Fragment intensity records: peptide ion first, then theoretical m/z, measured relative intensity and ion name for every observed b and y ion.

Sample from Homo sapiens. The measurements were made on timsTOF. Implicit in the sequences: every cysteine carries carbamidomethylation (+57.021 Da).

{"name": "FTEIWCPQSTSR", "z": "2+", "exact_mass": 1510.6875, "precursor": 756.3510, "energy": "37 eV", "MZ": [835.37, 1021.45, 675.34, 491.25, 1263.58, 677.33, 378.17, 1134.54, 249.12, 450.23, 578.29, 837.36, 363.20], "y": [100, 50, 50, 31, 24, 24, 21, 19, 18, 17, 16, 11, 6], "ann": ["y7+", "y8+", "y6+", "b4+", "y10+", "b5+", "b3+", "y9+", "b2+", "y4+", "y5+", "b6+", "y3+"]}

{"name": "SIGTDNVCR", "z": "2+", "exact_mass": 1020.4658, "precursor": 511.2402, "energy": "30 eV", "MZ": [821.36, 335.15, 434.22, 934.44, 764.34, 663.29, 548.26], "y": [100, 28, 23, 19, 15, 10, 9], "ann": ["y7+", "y2+", "y3+", "y8+", "y6+", "y5+", "y4+"]}

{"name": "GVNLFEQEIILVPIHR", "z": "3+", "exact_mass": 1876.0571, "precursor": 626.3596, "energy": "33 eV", "MZ": [531.29, 312.18, 522.31, 734.47, 960.64, 847.55, 621.38, 673.89], "y": [100, 99, 97, 91, 66, 64, 60, 51], "ann": ["b5+", "y2+", "y4+", "y6+", "y8+", "y7+", "y5+", "y11++"]}

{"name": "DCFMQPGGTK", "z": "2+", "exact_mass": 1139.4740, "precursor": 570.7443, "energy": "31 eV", "MZ": [718.36, 865.42, 459.26, 423.13, 276.06], "y": [100, 88, 81, 73, 58], "ann": ["y7+", "y8+", "y5+", "b3+", "b2+"]}

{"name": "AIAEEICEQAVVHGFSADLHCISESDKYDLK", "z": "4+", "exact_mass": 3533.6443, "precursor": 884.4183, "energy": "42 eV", "MZ": [787.37, 861.90, 1111.51, 897.42, 804.39, 666.38, 940.94, 1042.98, 514.25, 868.44, 1044.47, 1084.52, 1246.10, 599.30, 1014.47, 385.21, 627.33, 781.41, 871.41, 1115.50, 964.45, 1357.63, 256.17], "y": [100, 99, 93, 92, 91, 85, 83, 81, 74, 74, 73, 70, 64, 63, 62, 60, 53, 52, 52, 48, 42, 24, 21], "ann": ["b7+", "y14++", "y19++", "y15++", "y13++", "y5+", "y16++", "y18++", "b5+", "y7+", "b9+", "y9+", "y22++", "y10++", "y17++", "b4+", "b6+", "y6+", "b16++", "b10+", "b18++", "y11+", "b3+"]}

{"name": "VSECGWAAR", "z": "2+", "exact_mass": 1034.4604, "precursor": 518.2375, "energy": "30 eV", "MZ": [560.29, 317.19, 720.32, 936.40, 503.27, 849.37], "y": [100, 72, 69, 59, 34, 29], "ann": ["y5+", "y3+", "y6+", "y8+", "y4+", "y7+"]}

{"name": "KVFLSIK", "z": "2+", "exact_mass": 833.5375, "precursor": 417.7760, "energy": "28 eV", "MZ": [607.38, 460.31, 488.32, 347.23, 706.45, 688.44, 575.36], "y": [100, 80, 57, 44, 41, 32, 17], "ann": ["y5+", "y4+", "b4+", "y3+", "y6+", "b6+", "b5+"]}

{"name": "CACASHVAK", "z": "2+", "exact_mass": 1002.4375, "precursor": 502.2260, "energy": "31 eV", "MZ": [392.11, 541.31, 772.38, 786.30, 687.23, 454.28, 550.17, 843.41, 612.35, 857.34, 317.22], "y": [100, 87, 78, 66, 63, 60, 53, 44, 37, 29, 27], "ann": ["b3+", "y5+", "y7+", "b7+", "b6+", "y4+", "b5+", "y8+", "y6+", "b8+", "y3+"]}

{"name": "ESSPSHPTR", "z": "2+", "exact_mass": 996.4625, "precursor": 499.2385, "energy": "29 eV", "MZ": [373.22, 510.28, 597.31, 781.40, 694.36, 625.26], "y": [100, 90, 66, 49, 45, 41], "ann": ["y3+", "y4+", "y5+", "y7+", "y6+", "b6+"]}

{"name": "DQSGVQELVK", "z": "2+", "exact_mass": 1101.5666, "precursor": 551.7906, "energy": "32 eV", "MZ": [616.37, 744.32, 772.46, 488.31, 987.55, 859.49, 246.18, 331.12, 359.27], "y": [100, 91, 91, 64, 53, 53, 44, 39, 38], "ann": ["y5+", "b7+", "y7+", "y4+", "y9+", "y8+", "y2+", "b3+", "y3+"]}

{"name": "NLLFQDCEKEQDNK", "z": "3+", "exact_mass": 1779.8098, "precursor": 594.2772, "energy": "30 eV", "MZ": [647.27, 341.22, 777.35, 720.81, 633.28, 817.86, 504.24, 761.38, 1050.45, 1293.54, 1165.48], "y": [100, 86, 78, 67, 53, 51, 49, 36, 30, 22, 16], "ann": ["y10++", "b3+", "y12++", "y11++", "y5+", "b13++", "y4+", "y6+", "y8+", "y10+", "y9+"]}

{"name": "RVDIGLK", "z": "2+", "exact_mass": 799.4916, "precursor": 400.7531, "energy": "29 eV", "MZ": [484.29, 371.20, 256.18, 654.39, 430.30, 541.31], "y": [100, 99, 91, 76, 67, 34], "ann": ["b4+", "b3+", "b2+", "b6+", "y4+", "b5+"]}

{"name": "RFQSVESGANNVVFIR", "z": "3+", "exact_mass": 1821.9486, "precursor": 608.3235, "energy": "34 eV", "MZ": [538.80, 834.41, 534.34, 374.19, 747.38, 747.45, 1076.58, 989.55, 435.27, 618.34, 891.43, 633.41, 962.47, 932.53, 288.20, 861.49, 1190.55, 519.27], "y": [100, 100, 93, 88, 88, 85, 72, 64, 62, 61, 55, 50, 48, 41, 34, 33, 12, 11], "ann": ["y10++", "b7+", "y4+", "b6++", "b6+", "y6+", "y10+", "y9+", "y3+", "b5+", "b8+", "y5+", "b9+", "y8+", "y2+", "y7+", "b11+", "b4+"]}